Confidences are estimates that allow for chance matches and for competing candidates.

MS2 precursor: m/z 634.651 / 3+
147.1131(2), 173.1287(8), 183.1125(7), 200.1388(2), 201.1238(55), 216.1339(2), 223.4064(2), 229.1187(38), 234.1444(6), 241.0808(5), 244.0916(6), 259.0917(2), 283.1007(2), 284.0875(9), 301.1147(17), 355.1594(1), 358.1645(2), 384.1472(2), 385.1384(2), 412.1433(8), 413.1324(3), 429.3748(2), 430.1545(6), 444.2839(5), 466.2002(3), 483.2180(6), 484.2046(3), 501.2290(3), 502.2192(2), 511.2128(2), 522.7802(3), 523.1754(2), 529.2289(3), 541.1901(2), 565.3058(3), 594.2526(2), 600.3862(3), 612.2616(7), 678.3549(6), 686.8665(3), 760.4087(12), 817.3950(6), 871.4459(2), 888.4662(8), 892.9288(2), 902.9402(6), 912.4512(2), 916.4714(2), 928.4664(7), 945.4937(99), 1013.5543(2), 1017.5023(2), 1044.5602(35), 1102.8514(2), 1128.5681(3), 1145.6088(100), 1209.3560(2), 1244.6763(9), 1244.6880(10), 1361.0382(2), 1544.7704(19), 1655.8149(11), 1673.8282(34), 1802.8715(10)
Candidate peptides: {"VEEGDQVTVGQC[Carbamidomethyl]RPLSK": 0.99}
PTMs: carbamidomethylation on C12
Molecular formula: C78H132N24O29S
Backbone bonds with an ion: 14 of 16
Protein: Small ribosomal subunit protein uS17 N-terminal domain-containing protein (BJF96_g4375, A0A2J8F4N5)
Location: 121-137
Protein's organism: Verticillium dahliae
Neutral mass: 1900.931 Da
Order taken from the database: G4-D5, P14-L15
Matched peaks: 147.11 [y1], 201.12 [a2], 216.13 [y2-H2O], 229.12 [b2], 234.14 [y2], 241.08 [internal EE-H2O], 244.09 [internal DQ], 259.09 [internal EE], 301.11 [internal GDQ], 358.16 [b3], 430.15 [internal EGDQ], 444.28 [y4], 502.22 [internal GQC[Carbamidomethyl]R], 522.78 [y9++], 600.39 [y5], 678.35 [y12-NH3++], 686.87 [y12++], 760.41 [y6], 871.45 [y7-NH3], 888.47 [y7], 892.93 [y16-H2O++], 928.47 [y8-NH3], 945.49 [y8], 1044.56 [y9], 1128.57 [y10-NH3], 1145.61 [y10], 1244.68 [y11], 1544.77 [y14], 1655.81 [y15-H2O], 1673.83 [y15], 1802.87 [y16]

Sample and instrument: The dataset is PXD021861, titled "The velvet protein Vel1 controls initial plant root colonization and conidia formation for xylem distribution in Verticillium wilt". Species of origin: Verticillium dahliae JR2. Experimental condition: strain: JR2; material: mycelium; medium: potato dextrose medium; time: 72 h growth; extract: GFP-Trap affinity pull-down. Digestion of the proteins employed trypsin. Note that the instrument was Q Exactive HF. Charge deconvolution was applied to those fragments whose charge was readable.